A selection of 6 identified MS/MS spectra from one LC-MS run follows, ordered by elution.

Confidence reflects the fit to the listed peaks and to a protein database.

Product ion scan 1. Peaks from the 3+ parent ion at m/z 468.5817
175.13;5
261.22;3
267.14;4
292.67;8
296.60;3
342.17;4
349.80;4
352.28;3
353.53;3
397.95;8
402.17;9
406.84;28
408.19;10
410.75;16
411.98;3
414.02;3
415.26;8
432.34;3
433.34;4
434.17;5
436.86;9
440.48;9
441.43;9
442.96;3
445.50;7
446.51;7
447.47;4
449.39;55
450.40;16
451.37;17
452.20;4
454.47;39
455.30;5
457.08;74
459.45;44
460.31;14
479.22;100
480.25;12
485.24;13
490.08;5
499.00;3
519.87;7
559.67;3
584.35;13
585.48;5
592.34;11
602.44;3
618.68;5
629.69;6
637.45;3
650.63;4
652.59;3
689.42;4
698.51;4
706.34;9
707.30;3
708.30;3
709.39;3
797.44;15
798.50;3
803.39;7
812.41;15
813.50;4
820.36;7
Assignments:
- 261.22: y2 +NK
- 408.19: y3 +M[Oxidation]
- 479.22: y4 +A
- 592.34: y5 +L
- 706.34: y6 +N
- 820.36: y7 +N
- 410.75: y7(2+)
- 485.24: b5
- 584.35: b6 +V
- 292.67: b6(2+)
- 698.51: b7 +N
- 349.80: b7(2+)
- 812.41: b8 +N
- 406.84: b8(2+)
- 397.95: b8-18(2+)
- 454.47: b9-18(2+)
- 480.25: y4+i
- 585.48: b6+i
- 707.30: y6+i
- 813.50: b8+i
Call: KSPTAVNNLAM[Oxidation]NK (prob. 0.99)

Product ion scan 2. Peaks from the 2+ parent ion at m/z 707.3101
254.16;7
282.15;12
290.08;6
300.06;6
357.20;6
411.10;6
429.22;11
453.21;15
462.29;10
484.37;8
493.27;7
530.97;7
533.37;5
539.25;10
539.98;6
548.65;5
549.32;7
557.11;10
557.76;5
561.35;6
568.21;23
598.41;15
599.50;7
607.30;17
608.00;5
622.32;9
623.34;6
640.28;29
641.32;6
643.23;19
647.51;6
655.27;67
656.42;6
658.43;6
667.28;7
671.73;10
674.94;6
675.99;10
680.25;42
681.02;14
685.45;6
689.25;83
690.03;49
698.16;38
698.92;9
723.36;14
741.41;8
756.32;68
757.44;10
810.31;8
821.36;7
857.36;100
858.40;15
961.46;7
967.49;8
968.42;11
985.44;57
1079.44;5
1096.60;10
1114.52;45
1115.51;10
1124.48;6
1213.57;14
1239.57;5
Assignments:
- 290.08: y2 +DR
- 453.21: y3 +Y
- 568.21: y4 +D
- 655.27: y5 +S
- 756.32: y6 +T
- 857.36: y7 +T
- 429.22: y7(2+)
- 608.00: y10(2+) +VEE
- 671.73: y11(2+) +Q
- 658.43: b6
- 961.46: b9 +TSD
- 1124.48: b10 +Y
- 1239.57: b11 +D
- 968.42: y8-18
- 282.15: b3-17
- 411.10: b4-17
- 539.25: b5-18
- 640.28: b6-18
- 741.41: b7-18
- 698.16: p-18(2+)
- 656.42: y5+i
- 757.44: y6+i
- 858.40: y7+i
Call: AQVEETTSDYDR (prob. 0.99)

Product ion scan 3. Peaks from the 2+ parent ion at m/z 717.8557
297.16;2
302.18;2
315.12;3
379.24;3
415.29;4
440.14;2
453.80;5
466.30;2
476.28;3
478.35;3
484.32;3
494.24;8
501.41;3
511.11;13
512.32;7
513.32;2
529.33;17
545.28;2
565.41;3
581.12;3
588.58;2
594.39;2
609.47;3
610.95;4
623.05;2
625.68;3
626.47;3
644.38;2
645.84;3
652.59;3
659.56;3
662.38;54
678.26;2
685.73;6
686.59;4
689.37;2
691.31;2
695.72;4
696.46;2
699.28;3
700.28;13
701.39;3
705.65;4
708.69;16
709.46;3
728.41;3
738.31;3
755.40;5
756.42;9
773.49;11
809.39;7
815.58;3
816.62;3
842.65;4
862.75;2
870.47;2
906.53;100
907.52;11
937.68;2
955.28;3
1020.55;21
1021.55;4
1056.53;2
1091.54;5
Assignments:
- 379.24: y3 +M[Oxidation]GR
- 478.35: y4 +V
- 565.41: y5 +S
- 662.38: y6 +P
- 809.39: y7 +F
- 906.53: y8 +P
- 1020.55: y9 +N
- 511.11: y9(2+)
- 1091.54: y10 +A
- 415.29: b4
- 529.33: b5 +N
- 626.47: b6 +P
- 773.49: b7 +F
- 870.47: b8 +P
- 1056.53: b10 +SV
- 644.38: y6-18
- 755.40: b7-18
- 756.42: b7-17
- 501.41: a5
- 708.69: p-18(2+)
- 907.52: y8+i
- 1021.55: y9+i
Call: LTEANPFPSVM[Oxidation]GR (prob. 0.99)

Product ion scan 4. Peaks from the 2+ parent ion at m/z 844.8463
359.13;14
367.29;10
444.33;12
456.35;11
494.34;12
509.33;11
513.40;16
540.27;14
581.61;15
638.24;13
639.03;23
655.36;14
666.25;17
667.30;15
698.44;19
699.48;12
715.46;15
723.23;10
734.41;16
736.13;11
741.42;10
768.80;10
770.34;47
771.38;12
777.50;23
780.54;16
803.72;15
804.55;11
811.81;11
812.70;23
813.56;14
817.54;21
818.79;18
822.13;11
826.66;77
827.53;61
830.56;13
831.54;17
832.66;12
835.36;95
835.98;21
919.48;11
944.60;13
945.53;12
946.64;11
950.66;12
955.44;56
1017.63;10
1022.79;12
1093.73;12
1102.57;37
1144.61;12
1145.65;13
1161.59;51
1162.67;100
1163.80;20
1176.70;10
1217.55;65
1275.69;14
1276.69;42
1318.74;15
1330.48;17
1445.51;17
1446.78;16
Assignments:
- 540.27: y4
- 655.36: y5 +D
- 770.34: y6 +D
- 955.44: y8 +NA
- 1102.57: y9 +F
- 1217.55: y10 +D
- 1330.48: y11 +I
- 1445.51: y12 +D
- 359.13: b3 +NED
- 734.41: b6 +IDF
- 919.48: b8 +NA
- 638.24: y5-17
- 444.33: a4
- 835.36: p-18(2+)
- 771.38: y6+i
Call: NEDIDFNADDFM[Oxidation]AR (prob. 0.99)

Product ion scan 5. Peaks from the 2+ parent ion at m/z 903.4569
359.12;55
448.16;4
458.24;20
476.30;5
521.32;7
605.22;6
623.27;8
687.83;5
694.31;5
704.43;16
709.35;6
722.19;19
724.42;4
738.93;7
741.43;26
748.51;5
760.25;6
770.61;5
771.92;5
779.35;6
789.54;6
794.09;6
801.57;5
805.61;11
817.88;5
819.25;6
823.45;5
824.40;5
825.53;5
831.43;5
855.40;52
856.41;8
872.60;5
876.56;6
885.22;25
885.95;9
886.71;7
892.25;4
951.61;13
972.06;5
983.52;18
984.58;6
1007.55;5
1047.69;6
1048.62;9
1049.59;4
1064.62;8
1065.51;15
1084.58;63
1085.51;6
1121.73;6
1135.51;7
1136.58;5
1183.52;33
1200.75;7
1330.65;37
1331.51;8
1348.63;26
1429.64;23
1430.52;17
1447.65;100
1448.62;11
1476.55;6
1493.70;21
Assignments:
- 359.12: y3 +PDK
- 741.43: y7
- 855.40: y8 +N
- 983.52: y9 +Q
- 1084.58: y10 +T
- 1183.52: y11 +V
- 1330.65: y12 +F
- 1493.70: y13 +Y
- 476.30: b5
- 623.27: b6 +F
- 722.19: b7 +V
- 823.45: b8 +T
- 951.61: b9 +Q
- 1065.51: b10 +N
- 1348.63: b13 +PAD
- 1447.65: b14 +V
- 724.42: y7-17
- 605.22: b6-18
- 704.43: b7-18
- 1048.62: b10-17
- 1429.64: b14-18
- 448.16: a5
- 694.31: a7
- 458.24: y4 or b5-18
- 856.41: y8+i
- 984.58: y9+i
- 1049.59: b10-17+i
- 1085.51: y10+i
- 1331.51: y12+i
- 1430.52: b14-18+i
- 1448.62: b14+i
Call: GVGVYFVTQNPADVPDK (prob. 0.99)

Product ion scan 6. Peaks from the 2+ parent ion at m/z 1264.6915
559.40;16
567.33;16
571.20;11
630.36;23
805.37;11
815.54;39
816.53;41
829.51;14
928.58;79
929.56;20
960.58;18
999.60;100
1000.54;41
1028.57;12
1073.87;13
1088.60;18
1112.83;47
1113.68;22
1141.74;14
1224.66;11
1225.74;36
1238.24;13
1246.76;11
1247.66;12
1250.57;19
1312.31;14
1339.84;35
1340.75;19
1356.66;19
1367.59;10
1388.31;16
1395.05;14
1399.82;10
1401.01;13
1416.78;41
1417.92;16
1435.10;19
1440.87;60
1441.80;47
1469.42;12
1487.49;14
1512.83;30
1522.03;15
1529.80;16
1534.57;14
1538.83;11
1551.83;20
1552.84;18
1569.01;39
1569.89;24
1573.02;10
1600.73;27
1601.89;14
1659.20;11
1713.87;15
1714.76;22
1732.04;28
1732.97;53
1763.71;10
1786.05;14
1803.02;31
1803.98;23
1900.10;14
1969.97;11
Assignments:
- 559.40: y5
- 630.36: y6 +A
- 815.54: y8 +NA
- 928.58: y9 +L
- 999.60: y10 +A
- 1112.83: y11 +L
- 1225.74: y12 +L
- 1339.84: y13 +N
- 1440.87: y14 +T
- 1569.01: y15 +Q
- 1732.04: y16 +Y
- 1803.02: y17 +A
- 1073.87: y20(2+) +DDI
- 960.58: b9
- 1088.60: b10 +Q
- 1416.78: b13 +TNL
- 1529.80: b14 +L
- 1969.97: b19
- 1399.82: b13-17
- 1512.83: b14-17
- 1713.87: b16 or y16-18
- 929.56: y9+i
- 1000.54: y10+i
- 1113.68: y11+i
- 1340.75: y13+i
- 1417.92: b13+i
- 1441.80: y14+i
- 1569.89: y15+i
- 1803.98: y17+i
Call: IGIVDDIAYQTNLLALNAAIEAAR (prob. 0.99)

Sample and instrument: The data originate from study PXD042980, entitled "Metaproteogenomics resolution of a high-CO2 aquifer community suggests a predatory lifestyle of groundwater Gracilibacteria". Metaproteogenomics of a high-CO2 cold-water geyser groundwater community enriched in Gracilibacteria, sampled over a 12-day time series. Groundwater was sequentially filtered onto 0.2-µm and 0.1-µm filters; metaproteomes were measured for a time series of 0.2-µm filters, pooled size fractions and a bulk 0.1-µm filter to infer Gracilibacteria lifestyle from expressed proteins. Sample conditions: organism: groundwater microbial community; material: filtered groundwater biomass; setting: high-CO2 cold-water geyser groundwater; extract: SDS protein extract, in-gel tryptic digest. Protease used: trypsin. Fragmentation was carried out by CID, with LTQ Orbitrap Elite as the instrument. The fragment scans are low resolution (about ±0.5 m/z).